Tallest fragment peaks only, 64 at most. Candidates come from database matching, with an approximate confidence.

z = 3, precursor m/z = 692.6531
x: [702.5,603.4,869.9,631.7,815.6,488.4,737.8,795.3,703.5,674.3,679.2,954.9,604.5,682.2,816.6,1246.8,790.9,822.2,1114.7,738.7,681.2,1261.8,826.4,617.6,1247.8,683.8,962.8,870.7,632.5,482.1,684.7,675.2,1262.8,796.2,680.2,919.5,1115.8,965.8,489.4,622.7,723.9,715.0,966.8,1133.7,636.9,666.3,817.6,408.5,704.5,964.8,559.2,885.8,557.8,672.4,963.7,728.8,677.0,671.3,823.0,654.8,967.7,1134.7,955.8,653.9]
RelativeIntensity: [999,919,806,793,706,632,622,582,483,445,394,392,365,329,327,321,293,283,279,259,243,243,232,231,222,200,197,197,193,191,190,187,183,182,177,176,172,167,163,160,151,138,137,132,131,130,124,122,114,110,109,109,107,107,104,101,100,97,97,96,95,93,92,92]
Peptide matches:
1) KPEDWVDDEFIVDPEDK | probable, 90%
Modified residues: none
Formula: C93H134N20O34
Mass error: +0.2 ppm
Matched intensity: 51%
Bonds covered: 5 of 16
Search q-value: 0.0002
Stretches of unproven order: K1-E9, P14-K17
What each peak is: 408.5 y7^2; 482.1 y8^2; 488.4 y4; 489.4 y4+i; 603.4 y5; 604.5 y5+i; 631.7 b10^2; 679.2 b11-H2O^2; 702.5 y6; 703.5 y6+i; 737.8 b12^2; 795.3 b13^2; 815.6 y7; 816.6 y7+i; 962.8 y8; 963.7 y8+i; 965.8 b16^2 or y16-H2O^2; 1114.7 b9; 1115.8 b9+i; 1261.8 b10; 1262.8 b10+i

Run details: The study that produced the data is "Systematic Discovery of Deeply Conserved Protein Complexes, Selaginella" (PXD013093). Sample: Selaginella moellendorffii. Recorded for this sample: run type: fraction series; material: green tissue; extract: native protein extract, size exclusion chromatography; fraction: SEC fraction 23. The protease used was trypsin. Mass spectrometer: Orbitrap Fusion Lumos. The fragment scans are low resolution (about ±0.5 m/z).